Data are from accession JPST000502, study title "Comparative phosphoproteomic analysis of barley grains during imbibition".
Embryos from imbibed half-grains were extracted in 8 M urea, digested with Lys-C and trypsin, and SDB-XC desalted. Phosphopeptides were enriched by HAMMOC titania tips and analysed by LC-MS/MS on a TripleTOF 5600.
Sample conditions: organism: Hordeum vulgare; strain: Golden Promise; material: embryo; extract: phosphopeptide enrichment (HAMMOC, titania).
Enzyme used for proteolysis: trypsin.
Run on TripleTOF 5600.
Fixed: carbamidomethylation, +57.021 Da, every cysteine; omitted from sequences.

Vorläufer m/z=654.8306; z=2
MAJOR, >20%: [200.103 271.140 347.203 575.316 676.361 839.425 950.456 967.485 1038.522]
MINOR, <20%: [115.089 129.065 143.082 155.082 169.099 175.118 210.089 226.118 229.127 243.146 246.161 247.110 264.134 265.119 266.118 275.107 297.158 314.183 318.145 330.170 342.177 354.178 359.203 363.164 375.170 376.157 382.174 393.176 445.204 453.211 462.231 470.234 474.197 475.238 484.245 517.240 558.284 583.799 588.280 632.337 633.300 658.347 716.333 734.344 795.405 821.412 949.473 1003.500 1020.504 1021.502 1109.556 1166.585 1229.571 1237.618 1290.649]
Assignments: y_1 +R (175.12) | y_3 +TA (347.20) | y_4 +D (462.23) | y_5 +I (575.32) | y_6 +T (676.36) | y_7 +Y (839.43) | y_8 +Q (967.49) | y_8^2 (484.25) | y_9 +A (1038.52) | y_10 +A (1109.56) | y_11 +G (1166.59) | y_11^2 (583.80) | y_12 +A (1237.62) | b_2 +AA (143.08) | b_3 +G (200.10) | b_4 +A (271.14) | b_5 +A (342.18) | b_6 +Q (470.23) | b_7 +Y (633.30) | b_8 +T (734.34) | y_2-17 (229.13) | y_4-17 (445.20) | y_5-17 (558.28) | y_6-18 (658.35) | y_6-17^2 (330.17) | y_7-18 (821.41) | y_8-18 (949.47) | y_8-17 (950.46) | y_8-18^2 (475.24) | y_9-18 (1020.50) | y_9-17 (1021.50) | b_6-17 (453.21) | b_8-18 (716.33) | a_4 (243.15) | a_5 (314.18) | internal AG (129.07) | internal YT-18 (247.11) | internal YT (265.12) | internal AQY (363.16) | internal QYT (393.18)
Shortlist:
1. AAGAAQYTIDTAR, probability 0.99
PTMs: none; Precursor mass error: -0.3 ppm; Observed mass: 1307.647 Da; Residues the ladder does not order: T11-A12